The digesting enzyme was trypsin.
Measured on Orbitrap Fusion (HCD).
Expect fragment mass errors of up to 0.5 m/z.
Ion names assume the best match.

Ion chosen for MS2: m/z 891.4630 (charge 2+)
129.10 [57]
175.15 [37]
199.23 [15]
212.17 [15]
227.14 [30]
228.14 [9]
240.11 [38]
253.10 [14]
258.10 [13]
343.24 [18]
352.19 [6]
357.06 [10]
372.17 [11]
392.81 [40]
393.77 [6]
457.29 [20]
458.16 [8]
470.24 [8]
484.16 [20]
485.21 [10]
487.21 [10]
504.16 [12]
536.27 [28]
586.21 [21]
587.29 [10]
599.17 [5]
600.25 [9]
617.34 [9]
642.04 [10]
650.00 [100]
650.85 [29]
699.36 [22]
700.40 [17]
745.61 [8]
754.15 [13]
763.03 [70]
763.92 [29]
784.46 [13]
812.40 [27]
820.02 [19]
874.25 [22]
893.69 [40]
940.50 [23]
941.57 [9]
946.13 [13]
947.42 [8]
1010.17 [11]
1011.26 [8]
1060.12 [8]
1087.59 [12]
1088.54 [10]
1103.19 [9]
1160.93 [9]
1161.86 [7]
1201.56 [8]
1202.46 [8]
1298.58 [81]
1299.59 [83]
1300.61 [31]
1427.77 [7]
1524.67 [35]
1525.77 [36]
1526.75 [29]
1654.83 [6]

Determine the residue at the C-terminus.
Arginine, written R.

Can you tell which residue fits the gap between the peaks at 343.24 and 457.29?
gap=114.05; residue=asparagine (N); residue mass=114.04

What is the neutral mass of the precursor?
With 1.00728 as the proton mass, (m/z − 1.00728) × 2 = 1780.911 Da.

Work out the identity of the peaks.
  650.00 y11++
  1298.58 y11
  763.03 y13++
  240.11 b2-H2O
  175.15 y1
  1525.77 y13 isotope
  1524.67 y13
  812.40 y7
  940.50 y8
  699.36 y6
  586.21 y5
  457.29 y4
  484.16 b4
  343.24 y3
  258.10 b2
  1087.59 y9
  587.29 y5 isotope
  941.57 y8 isotope
  1201.56 y10
  1202.46 y10 isotope
  458.16 y4 isotope
  1427.77 y12

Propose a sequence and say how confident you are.
KEPEPNFQLLENPAR
Estimated confidence: almost certain, 99%

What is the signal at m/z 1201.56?
m/z: 1201.56 | Ion: y10 | Description: the last 10 residues (NFQLLENPAR), charge 1+

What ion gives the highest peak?
The ion y11++ accounts for m/z 650.00: the last 11 residues (PNFQLLENPAR), charge 2+.

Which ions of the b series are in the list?
b2 and b4.